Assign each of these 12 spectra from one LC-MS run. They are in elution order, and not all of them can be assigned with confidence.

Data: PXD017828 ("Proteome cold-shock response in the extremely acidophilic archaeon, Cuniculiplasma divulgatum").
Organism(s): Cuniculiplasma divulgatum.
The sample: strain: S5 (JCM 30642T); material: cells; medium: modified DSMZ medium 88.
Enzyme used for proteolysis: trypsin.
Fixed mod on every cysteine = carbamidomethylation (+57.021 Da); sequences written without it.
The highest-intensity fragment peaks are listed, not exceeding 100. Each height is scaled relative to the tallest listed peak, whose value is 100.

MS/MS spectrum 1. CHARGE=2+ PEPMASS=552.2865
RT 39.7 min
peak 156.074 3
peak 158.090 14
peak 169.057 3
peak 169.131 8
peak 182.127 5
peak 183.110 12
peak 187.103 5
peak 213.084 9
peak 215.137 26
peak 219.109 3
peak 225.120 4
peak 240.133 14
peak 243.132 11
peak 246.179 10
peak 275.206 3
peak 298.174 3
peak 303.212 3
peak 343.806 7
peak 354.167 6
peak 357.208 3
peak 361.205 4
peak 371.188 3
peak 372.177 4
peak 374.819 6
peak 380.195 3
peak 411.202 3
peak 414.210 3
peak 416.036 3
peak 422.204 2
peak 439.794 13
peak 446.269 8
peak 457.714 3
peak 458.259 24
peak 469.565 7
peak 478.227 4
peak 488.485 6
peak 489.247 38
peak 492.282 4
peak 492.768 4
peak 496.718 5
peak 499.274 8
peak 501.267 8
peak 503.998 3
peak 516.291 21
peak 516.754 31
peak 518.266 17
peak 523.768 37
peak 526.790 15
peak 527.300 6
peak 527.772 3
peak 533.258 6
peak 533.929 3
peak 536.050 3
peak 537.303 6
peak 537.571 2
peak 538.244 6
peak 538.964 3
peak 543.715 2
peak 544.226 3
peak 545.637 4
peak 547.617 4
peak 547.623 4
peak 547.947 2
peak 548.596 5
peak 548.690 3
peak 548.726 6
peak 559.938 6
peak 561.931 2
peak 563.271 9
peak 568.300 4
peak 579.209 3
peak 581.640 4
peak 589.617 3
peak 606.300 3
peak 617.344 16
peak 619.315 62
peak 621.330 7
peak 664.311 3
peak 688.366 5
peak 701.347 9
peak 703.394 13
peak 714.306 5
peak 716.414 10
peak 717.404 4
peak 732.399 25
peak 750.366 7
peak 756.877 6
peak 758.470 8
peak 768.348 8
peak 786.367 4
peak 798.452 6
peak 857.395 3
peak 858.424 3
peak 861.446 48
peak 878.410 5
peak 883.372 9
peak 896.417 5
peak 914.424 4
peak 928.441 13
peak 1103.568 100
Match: EIELTSGAQR, fairly confident, 90%
Explained intensity: 35%
Bond coverage: 4 of 9
Order not fixed by the main ion series: E1-I2, S6-R10
Peaks accounted for: 518.266 y(5) | 619.315 y(6) | 732.399 y(7) | 861.446 y(8) | 243.132 b(2) | 372.177 b(3) | 158.090 y(1)-NH3 | 414.210 y(4)-NH3 | 225.120 b(2)-H2O | 354.167 b(3)-H2O | 568.300 b(5)-H2O | 215.137 a(2) | 1103.568 prec

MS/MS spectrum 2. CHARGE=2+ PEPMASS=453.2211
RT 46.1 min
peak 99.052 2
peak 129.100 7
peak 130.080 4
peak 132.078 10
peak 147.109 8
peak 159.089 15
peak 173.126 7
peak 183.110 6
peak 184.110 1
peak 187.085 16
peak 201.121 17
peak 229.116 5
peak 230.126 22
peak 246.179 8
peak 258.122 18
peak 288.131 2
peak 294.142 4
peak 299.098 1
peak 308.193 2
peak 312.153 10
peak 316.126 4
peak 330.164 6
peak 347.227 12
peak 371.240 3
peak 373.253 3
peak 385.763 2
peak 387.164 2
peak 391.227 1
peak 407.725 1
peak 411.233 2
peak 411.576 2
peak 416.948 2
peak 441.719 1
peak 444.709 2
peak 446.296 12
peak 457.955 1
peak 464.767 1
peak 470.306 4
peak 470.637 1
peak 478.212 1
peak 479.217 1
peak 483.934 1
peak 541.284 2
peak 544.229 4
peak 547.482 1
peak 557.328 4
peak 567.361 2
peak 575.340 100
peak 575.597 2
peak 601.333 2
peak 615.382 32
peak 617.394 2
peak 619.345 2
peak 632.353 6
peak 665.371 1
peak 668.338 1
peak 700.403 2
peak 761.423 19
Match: DGNLDFPK, fairly confident, 90%
Explained intensity: 2%
Bond coverage: 2 of 7
Order not fixed by the main ion series: D1-N3, L4-D5, F6-K8
Peaks accounted for: 391.227 y(3) | 619.345 y(5) | 601.333 y(5)-H2O | 444.709 prec-NH3 2+

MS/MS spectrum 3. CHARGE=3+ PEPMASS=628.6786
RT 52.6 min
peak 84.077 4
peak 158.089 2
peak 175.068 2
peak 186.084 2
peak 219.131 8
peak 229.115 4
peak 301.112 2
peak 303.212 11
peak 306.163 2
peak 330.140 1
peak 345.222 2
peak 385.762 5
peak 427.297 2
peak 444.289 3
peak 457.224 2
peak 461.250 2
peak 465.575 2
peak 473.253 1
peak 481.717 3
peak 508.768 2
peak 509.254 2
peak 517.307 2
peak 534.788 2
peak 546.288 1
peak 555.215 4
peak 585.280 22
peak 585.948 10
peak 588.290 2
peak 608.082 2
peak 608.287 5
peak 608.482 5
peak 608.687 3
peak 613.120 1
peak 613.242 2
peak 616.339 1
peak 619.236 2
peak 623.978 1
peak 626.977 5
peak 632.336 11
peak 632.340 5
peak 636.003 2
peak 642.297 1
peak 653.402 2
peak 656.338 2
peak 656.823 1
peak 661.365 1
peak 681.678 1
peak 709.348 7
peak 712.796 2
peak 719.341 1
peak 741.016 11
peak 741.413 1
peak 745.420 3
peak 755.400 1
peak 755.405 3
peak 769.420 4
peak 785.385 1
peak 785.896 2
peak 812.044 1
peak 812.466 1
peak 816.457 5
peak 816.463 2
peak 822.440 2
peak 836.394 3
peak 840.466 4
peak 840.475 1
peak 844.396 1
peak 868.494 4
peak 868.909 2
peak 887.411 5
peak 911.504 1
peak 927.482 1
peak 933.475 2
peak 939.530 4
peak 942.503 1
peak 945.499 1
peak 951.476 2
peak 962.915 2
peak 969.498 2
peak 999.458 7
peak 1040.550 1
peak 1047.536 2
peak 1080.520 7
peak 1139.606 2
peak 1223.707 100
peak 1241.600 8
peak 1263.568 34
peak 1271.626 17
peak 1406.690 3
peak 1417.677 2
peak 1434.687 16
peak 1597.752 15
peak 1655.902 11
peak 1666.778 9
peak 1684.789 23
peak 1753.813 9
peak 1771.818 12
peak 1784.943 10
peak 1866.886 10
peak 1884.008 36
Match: VEVRPSSLAEAIDVDKR, fairly confident, 90%
Explained intensity: 20%
Bond coverage: 10 of 16
Order not fixed by the main ion series: V3-S7, V14-D15, K16-R17
Peaks accounted for: 303.212 y(2) | 517.307 y(4) | 632.336 y(5) | 745.420 y(6) | 816.457 y(7) | 945.499 y(8) | 473.253 y(8) 2+ | 508.768 y(9) 2+ | 1655.902 y(15) | 1784.943 y(16) | 229.115 b(2) | 755.405 b(7) | 868.494 b(8) | 939.530 b(9) | 534.788 b(10) 2+ | 1139.606 b(11) | 927.482 y(8)-H2O | 1884.008 prec

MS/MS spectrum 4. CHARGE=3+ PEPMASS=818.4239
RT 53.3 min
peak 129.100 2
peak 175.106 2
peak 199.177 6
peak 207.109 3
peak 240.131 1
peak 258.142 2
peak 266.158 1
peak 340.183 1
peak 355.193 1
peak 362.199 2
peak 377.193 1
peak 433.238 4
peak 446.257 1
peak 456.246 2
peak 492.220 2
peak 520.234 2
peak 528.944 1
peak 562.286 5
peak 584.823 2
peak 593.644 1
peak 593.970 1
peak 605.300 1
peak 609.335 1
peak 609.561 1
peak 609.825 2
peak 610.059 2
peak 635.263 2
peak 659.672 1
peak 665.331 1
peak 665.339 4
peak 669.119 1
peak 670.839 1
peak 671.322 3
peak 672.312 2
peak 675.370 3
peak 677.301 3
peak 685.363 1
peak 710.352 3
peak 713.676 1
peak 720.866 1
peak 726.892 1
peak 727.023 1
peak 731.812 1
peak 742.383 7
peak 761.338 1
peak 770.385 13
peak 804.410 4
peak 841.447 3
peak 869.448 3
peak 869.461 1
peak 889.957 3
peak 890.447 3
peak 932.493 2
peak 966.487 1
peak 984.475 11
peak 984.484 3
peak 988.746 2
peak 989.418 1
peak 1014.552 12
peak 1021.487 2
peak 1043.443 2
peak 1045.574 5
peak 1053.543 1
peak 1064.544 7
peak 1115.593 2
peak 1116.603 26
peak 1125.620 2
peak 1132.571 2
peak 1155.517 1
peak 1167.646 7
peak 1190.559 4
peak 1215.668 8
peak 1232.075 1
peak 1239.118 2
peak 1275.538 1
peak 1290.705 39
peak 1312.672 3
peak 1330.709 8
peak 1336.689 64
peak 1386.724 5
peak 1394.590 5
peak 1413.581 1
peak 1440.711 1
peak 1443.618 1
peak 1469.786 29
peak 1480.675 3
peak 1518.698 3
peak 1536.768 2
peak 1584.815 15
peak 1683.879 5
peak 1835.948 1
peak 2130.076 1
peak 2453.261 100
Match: HKEFEVVDPEKTPLELEASQK, confident, 99%
Explained intensity: 45%
Bond coverage: 13 of 20
Order not fixed by the main ion series: H1-K2, E3-E5, P9-K11, S19-K21
Peaks accounted for: 362.199 y(3) | 433.238 y(4) | 562.286 y(5) | 675.370 y(6) | 804.410 y(7) | 1014.552 y(9) | 1115.593 y(10) | 1469.786 y(13) | 1584.815 y(14) | 1683.879 y(15) | 266.158 b(2) | 671.322 b(5) | 770.385 b(6) | 869.448 b(7) | 984.475 b(8) | 1536.768 b(13) | 889.957 b(15) 2+ | 258.142 y(2)-NH3 | 726.892 y(13)-NH3 2+ | 377.193 b(3)-H2O | 966.487 b(8)-H2O | 742.383 a(6) | 2453.261 prec | 456.246 int PEKT

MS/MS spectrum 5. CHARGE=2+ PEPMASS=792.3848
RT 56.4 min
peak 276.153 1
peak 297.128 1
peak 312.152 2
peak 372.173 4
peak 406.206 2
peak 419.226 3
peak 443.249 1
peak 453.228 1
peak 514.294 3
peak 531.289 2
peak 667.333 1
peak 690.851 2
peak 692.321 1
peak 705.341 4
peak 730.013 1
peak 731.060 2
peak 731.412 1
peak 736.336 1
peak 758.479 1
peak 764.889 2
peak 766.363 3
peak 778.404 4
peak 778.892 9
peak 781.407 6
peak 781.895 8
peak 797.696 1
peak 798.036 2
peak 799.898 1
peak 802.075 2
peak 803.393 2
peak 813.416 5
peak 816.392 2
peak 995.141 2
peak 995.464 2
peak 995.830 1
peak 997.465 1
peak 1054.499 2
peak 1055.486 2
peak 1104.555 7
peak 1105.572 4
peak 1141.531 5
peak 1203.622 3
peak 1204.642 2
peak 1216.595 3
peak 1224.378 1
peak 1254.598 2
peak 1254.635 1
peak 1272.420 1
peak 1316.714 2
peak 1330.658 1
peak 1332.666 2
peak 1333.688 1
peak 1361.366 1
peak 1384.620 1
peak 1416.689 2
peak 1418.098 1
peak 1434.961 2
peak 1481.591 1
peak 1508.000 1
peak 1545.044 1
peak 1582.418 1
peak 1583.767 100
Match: ISELSGFSEEVCVK, fairly confident, 90%
Explained intensity: 49%
Bond coverage: 6 of 13
Order not fixed by the main ion series: I1-S2, F7-V11, C12-K14
Peaks accounted for: 406.206 y(3) | 997.465 y(8) | 1054.499 y(9) | 1141.531 y(10) | 1254.598 y(11) | 692.321 y(12) 2+ | 443.249 b(4) | 312.152 b(3)-H2O | 803.393 b(8)-H2O | 1583.767 prec

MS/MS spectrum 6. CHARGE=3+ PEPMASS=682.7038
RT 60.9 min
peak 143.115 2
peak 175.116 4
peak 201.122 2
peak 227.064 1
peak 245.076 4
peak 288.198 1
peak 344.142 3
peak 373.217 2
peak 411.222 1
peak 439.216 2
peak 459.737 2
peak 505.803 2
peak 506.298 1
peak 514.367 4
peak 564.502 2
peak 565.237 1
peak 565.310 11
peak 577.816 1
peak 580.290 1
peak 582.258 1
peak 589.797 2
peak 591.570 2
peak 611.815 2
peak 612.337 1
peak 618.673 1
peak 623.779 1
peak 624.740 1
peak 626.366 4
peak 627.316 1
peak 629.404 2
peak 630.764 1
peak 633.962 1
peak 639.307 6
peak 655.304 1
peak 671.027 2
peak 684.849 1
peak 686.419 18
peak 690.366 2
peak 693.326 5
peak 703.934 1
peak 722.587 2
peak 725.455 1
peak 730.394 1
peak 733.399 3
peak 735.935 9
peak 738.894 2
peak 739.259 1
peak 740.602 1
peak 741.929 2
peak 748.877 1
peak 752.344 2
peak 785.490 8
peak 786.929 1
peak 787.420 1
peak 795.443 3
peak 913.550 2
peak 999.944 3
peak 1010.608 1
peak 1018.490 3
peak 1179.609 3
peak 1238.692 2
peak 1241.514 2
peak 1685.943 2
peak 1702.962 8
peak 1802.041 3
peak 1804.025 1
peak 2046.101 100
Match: EDVIITHGNGPQVGDLILR, confident, 99%
Explained intensity: 65%
Bond coverage: 13 of 18
Order not fixed by the main ion series: E1-D2, T6-H7, G8-G10
Peaks accounted for: 175.116 y(1) | 288.198 y(2) | 514.367 y(4) | 629.404 y(5) | 686.419 y(6) | 785.490 y(7) | 913.550 y(8) | 1010.608 y(9) | 505.803 y(9) 2+ | 1238.692 y(12) | 738.894 y(14) 2+ | 795.443 y(15) 2+ | 1702.962 y(16) | 1802.041 y(17) | 245.076 b(2) | 344.142 b(3) | 730.394 y(14)-NH3 2+ | 786.929 y(15)-NH3 2+ | 1685.943 y(16)-NH3 | 227.064 b(2)-H2O | 439.216 b(4)-H2O | 1018.490 b(10)-H2O | 2046.101 prec

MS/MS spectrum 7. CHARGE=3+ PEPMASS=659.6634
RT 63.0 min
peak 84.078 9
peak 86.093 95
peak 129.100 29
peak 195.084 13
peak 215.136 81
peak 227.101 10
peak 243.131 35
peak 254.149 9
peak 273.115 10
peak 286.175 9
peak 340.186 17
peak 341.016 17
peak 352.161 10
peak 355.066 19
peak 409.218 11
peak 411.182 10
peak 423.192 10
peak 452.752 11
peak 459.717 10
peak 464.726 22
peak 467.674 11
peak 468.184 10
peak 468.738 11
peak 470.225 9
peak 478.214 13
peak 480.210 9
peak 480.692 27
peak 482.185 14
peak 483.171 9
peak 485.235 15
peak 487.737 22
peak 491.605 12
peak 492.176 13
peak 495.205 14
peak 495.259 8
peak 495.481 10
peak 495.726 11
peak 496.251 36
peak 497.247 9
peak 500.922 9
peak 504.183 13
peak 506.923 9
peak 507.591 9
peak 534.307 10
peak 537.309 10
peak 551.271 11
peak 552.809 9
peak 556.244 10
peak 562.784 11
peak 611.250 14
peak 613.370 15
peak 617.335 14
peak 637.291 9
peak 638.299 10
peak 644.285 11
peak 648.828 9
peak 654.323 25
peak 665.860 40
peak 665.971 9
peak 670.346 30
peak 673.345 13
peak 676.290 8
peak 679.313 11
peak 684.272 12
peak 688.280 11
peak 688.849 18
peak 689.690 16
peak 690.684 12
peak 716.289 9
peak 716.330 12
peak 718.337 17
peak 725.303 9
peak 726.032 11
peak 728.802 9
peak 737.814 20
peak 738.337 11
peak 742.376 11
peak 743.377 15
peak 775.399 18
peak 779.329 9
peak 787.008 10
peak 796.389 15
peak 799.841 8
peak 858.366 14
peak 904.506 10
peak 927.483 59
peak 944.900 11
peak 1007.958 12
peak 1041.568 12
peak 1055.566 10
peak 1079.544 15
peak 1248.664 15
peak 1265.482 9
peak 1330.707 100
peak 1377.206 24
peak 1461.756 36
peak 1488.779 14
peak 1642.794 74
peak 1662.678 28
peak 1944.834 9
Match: EGIESMPESLGEAIHHLK, fairly confident, 90%
Explained intensity: 16%
Bond coverage: 6 of 17
Order not fixed by the main ion series: E1-S5, S9-L10, G11-I14, H15-K18
Peaks accounted for: 534.307 y(4) | 904.506 y(8) | 452.752 y(8) 2+ | 552.809 y(10) 2+ | 617.335 y(11) 2+ | 1330.707 y(12) | 665.860 y(12) 2+ | 1461.756 y(13) | 129.100 y(1)-H2O | 411.182 b(4)-H2O

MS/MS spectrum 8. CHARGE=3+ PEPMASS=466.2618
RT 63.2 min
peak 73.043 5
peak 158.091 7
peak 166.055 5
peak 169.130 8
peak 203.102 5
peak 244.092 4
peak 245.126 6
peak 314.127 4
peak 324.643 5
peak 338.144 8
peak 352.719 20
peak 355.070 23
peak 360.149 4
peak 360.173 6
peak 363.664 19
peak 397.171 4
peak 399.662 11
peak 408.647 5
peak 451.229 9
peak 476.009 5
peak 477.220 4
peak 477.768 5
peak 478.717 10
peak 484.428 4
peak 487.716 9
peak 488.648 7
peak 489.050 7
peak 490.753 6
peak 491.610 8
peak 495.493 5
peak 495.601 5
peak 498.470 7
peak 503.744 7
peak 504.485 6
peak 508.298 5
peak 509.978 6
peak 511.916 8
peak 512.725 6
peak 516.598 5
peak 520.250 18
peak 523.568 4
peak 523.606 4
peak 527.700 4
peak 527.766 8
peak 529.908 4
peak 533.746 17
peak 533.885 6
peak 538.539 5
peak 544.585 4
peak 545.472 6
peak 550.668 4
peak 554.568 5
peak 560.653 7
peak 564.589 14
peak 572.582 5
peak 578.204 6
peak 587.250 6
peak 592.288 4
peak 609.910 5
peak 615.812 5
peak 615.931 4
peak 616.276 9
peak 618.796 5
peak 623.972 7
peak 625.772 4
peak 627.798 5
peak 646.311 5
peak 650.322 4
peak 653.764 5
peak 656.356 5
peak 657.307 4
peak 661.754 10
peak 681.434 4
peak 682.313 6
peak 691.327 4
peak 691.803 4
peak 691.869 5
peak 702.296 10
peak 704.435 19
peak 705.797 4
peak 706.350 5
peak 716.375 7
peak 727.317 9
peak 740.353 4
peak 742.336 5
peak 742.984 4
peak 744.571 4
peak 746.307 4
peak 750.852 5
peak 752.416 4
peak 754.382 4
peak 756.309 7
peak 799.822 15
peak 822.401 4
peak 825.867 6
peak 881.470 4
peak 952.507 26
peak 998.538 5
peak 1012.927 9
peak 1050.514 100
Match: AHELEIPVIFTK, tentative, 60%
Peaks accounted for: 704.435 y(6) | 352.719 y(6) 2+ | 338.144 b(3) | 451.229 b(4)

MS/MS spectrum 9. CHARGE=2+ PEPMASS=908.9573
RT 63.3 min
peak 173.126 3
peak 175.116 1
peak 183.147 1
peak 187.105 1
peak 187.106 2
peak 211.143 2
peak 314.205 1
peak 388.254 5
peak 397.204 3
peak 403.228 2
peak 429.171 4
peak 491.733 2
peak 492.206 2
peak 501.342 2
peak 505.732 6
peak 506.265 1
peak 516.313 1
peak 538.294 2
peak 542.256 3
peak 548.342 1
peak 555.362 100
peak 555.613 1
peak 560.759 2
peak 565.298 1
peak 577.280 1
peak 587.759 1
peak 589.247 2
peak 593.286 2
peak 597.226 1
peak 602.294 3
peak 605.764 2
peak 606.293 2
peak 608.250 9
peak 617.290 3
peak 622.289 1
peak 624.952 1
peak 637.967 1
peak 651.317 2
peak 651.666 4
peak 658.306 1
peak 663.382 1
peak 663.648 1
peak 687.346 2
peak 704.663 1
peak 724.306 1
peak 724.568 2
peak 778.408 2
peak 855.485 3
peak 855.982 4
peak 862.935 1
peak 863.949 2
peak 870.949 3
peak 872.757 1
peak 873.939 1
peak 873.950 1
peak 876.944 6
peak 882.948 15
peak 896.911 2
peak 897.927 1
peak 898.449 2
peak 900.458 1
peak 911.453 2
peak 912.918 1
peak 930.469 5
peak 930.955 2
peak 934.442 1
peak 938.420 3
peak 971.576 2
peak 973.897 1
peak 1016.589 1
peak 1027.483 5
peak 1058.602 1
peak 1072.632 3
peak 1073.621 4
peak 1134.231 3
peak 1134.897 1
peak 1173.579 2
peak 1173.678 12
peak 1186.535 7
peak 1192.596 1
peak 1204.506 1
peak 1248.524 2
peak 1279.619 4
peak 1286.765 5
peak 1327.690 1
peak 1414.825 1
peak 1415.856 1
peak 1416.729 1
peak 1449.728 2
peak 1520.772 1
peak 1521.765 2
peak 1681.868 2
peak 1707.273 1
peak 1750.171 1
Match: APQAGLSGEDIDFIVER, fairly confident, 90%
Explained intensity: 6%
Bond coverage: 9 of 16
Order not fixed by the main ion series: A1-Q3, G5-L6, G8-I11, V15-E16
Peaks accounted for: 175.116 y(1) | 403.228 y(3) | 516.313 y(4) | 663.382 y(5) | 778.408 y(6) | 1192.596 y(10) | 1279.619 y(11) | 1449.728 y(13) | 1520.772 y(14) | 538.294 b(6) | 900.458 prec-NH3 2+ | 1521.765 y(14) iso1

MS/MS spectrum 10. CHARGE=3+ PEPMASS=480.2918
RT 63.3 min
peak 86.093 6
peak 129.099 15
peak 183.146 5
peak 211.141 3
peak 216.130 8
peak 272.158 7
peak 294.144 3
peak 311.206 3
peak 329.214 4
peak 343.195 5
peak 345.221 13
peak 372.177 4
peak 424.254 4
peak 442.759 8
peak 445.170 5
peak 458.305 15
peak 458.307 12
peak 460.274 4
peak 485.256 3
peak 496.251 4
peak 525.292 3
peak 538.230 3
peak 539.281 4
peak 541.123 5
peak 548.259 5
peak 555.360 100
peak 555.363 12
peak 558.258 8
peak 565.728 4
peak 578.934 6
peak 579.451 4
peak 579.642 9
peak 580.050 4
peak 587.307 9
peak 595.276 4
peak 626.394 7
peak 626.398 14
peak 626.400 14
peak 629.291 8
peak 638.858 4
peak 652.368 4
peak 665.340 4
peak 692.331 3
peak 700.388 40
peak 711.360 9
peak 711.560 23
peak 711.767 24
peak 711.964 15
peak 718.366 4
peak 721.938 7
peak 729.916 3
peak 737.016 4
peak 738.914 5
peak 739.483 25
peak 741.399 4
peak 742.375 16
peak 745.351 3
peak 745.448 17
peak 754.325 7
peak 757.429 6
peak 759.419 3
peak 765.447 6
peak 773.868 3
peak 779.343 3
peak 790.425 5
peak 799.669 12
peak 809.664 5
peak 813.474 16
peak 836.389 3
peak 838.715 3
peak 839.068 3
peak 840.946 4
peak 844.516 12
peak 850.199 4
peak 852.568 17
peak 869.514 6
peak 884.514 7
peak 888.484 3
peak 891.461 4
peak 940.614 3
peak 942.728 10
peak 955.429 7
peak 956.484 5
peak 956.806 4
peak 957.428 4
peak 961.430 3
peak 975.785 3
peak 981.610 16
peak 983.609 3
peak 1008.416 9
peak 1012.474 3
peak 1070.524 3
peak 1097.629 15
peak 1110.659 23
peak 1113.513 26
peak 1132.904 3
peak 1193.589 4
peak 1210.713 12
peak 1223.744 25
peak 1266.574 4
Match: SKLEELIAPIVAR, confident, 99%
Explained intensity: 39%
Bond coverage: 9 of 12
Order not fixed by the main ion series: S1-K2, V11-R13
Peaks accounted for: 345.221 y(3) | 458.307 y(4) | 555.360 y(5) | 626.398 y(6) | 739.483 y(7) | 852.568 y(8) | 981.610 y(9) | 1110.659 y(10) | 1223.744 y(11) | 216.130 b(2) | 329.214 b(3) | 587.307 b(5) | 700.388 b(6) | 813.474 b(7) | 884.514 b(8) | 442.759 b(8) 2+ | 311.206 b(3)-H2O | 372.177 int LEE

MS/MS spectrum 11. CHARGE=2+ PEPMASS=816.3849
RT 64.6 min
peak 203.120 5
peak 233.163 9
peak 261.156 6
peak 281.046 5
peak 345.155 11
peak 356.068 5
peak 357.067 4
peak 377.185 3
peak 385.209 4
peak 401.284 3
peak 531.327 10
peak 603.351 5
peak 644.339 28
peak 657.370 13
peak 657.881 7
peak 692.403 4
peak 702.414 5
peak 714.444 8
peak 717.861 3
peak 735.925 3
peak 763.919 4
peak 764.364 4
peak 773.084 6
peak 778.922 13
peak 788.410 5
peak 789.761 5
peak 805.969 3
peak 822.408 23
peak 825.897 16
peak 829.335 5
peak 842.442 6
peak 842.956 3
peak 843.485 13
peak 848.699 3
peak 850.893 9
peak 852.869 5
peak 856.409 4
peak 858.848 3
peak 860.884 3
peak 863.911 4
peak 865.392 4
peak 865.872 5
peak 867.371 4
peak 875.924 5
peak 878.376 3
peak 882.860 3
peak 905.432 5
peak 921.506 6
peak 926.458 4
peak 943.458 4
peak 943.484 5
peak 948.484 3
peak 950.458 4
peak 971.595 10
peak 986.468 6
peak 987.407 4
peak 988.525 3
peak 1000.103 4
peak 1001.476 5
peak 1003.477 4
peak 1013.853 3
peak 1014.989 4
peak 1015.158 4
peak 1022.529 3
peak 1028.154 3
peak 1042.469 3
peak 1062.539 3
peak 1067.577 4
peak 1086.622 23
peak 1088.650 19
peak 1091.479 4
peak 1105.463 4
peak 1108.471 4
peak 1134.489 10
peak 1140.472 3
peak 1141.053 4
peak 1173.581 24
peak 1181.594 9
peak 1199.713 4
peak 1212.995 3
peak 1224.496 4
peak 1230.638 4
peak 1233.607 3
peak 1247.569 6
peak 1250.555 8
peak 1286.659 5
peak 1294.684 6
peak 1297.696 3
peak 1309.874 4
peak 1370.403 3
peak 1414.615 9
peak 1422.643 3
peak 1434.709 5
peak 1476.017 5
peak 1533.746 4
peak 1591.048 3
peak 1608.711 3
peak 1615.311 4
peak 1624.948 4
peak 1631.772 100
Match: EALALFDESASYMGK, tentative, 60%
Peaks accounted for: 987.407 y(9) | 1134.489 y(10) | 1247.569 y(11) | 385.209 b(4) | 1631.772 prec

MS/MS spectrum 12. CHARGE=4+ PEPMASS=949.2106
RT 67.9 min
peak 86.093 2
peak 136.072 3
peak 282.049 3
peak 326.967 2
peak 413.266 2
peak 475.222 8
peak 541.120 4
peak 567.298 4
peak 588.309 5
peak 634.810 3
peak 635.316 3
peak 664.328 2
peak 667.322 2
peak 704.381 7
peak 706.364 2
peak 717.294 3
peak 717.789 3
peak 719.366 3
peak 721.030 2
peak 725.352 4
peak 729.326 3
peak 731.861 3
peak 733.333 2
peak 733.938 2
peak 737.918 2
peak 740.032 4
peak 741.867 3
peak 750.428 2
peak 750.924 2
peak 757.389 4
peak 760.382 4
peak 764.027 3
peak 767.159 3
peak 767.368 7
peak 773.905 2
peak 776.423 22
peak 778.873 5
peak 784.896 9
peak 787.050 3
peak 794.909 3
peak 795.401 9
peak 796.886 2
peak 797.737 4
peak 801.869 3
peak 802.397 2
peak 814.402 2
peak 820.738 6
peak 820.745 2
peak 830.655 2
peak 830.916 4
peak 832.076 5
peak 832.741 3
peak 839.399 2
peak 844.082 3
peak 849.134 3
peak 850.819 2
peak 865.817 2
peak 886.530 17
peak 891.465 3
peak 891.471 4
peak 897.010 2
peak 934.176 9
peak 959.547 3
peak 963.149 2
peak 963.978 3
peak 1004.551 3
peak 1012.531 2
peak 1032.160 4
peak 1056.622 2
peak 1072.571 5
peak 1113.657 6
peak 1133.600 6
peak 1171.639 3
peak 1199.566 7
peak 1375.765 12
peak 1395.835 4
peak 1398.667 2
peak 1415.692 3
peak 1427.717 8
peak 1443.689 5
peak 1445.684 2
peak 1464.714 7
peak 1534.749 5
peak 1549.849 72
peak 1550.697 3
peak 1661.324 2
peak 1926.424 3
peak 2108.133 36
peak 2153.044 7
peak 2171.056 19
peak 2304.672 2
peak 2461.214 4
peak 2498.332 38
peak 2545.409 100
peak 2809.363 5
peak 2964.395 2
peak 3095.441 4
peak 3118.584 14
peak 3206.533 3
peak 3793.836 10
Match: TFYHQPNPAKPDEILCHDLLAPEGYGEILGGGER, tentative, 60%
Peaks accounted for: 475.222 y(5) | 588.309 y(6) | 667.322 y(13) 2+ | 719.366 y(20) 3+ | 1199.566 y(22) 2+ | 2809.363 y(26) | 2461.214 b(21) | 2964.395 b(26) | 3206.533 b(28) | 1445.684 b(25)-NH3 2+ | 3793.836 prec